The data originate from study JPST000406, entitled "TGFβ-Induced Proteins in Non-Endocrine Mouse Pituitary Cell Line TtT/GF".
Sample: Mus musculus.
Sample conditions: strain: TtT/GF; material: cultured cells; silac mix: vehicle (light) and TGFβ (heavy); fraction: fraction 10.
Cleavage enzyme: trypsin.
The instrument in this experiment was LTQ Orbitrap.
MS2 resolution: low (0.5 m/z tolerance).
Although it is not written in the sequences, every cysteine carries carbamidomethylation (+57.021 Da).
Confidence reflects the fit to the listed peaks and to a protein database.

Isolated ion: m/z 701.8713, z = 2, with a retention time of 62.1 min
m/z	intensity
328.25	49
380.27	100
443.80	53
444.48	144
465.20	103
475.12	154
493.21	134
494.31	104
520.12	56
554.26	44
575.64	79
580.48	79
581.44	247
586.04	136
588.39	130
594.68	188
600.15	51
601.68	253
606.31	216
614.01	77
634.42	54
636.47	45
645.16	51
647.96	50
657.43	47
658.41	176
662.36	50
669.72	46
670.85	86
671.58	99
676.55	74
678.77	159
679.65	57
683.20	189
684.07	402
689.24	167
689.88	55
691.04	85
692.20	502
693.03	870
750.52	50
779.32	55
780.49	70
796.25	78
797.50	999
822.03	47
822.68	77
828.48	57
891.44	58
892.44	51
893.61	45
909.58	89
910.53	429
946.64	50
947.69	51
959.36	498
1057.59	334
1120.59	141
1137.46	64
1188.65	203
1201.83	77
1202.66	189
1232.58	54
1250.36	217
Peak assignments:
380.27: y3
494.31: y4
581.44: y5
797.50: y7
910.53: y8
1057.59: y9
1188.65: y10
493.21: b4
606.31: b5
909.58: b8
1137.46: b10
780.49: y7-NH3
586.04: y10-H2O 2+
328.25: b3-H2O
475.12: b4-H2O
588.39: b5-H2O
891.44: b8-H2O
1120.59: b10-NH3
1232.58: b11-H2O
465.20: a4
693.03: parent-H2O 2+
Proposed peptides:
- LTMFLTDSNNIK[Label:13C(6)] (confidence 0.99)
PTMs: a heavy SILAC label on K12
Formula: C55[13C]6H101N15O20S
Theoretical neutral mass: 1401.7269 Da
Precursor mass error: +0.8 ppm
Organism: Mus musculus